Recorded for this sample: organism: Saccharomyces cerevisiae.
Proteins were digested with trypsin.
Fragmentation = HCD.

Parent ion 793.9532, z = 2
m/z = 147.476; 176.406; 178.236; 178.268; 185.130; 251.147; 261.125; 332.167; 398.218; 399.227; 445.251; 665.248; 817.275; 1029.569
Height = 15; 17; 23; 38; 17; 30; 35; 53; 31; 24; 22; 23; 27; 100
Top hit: M[+15.9949]IAILPPANVASFVK
Conf.: good
PTMs: oxidation on M1; Elemental formula: C74H123N17O19S; Error: +1.0 ppm; Explained intensity: 50%; Bond coverage: 4 of 14; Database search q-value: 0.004; Neutral mass: 1585.892 Da; Specificity: one end was not made by the enzyme; Order not shown by the fragments: M1-I2, P6-K15
What each peak is:
  1029.569 y10
  332.167 b3
  261.125 b2
  445.251 b4
  185.130 internal IA